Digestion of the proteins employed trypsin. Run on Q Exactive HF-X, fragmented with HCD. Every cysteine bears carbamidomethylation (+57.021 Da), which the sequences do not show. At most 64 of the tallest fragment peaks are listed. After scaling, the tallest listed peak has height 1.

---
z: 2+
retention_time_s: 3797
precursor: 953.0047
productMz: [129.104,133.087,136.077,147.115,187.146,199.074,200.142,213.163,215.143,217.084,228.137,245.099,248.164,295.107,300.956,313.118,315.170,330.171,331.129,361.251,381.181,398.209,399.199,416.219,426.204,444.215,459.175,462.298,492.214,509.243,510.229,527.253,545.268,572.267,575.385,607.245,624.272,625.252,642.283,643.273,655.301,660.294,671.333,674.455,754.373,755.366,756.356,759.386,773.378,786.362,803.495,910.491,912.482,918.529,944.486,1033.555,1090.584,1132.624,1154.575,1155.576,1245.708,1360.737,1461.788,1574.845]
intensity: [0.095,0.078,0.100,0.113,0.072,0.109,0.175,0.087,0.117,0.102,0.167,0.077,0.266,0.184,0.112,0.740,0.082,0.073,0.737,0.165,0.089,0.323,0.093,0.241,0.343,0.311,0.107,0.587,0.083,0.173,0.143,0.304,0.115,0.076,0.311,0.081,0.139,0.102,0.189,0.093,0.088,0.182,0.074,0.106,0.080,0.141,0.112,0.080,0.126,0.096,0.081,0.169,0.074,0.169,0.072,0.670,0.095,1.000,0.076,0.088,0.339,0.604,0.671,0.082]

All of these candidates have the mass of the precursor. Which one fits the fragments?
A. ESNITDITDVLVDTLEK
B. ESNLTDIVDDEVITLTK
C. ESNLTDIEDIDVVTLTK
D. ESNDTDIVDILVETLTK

Choice B, ESNLTDIVDDEVITLTK. Tally of matched b and y ions: 11 for A, 18 for B, 14 for C and 8 for D.

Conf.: 99%
Interpreted peaks: 1132.624 y10 | 313.118 b3-18 | 331.129 b3 | 1461.788 y13 | 1033.555 y9 | 1360.737 y12 | 462.298 y4 | 426.204 b4-18 | 1245.708 y11 | 444.215 b4 | 575.385 y5 | 527.253 b5-18 | 248.164 y2 | 416.219 a4 | 642.283 b6-18 | 660.294 b6 | 200.142 int. NL-28 | 918.529 y8 | 228.137 int. NL | 361.251 y3 | 755.366 b7-18 | 773.378 b7 | 215.143 int. LT | 545.268 b5 | 147.115 y1 | 756.356 b7-17 | 199.074 b2-18 | 459.175 int. VDDE | 674.455 y6 | 217.084 b2 | 129.104 y1-18 | 213.163 int. IV | 315.170 int. SNL | 803.495 y7 | 330.171 int. LTD | 187.146 int. LT-28 | 944.486 precursor-17^2+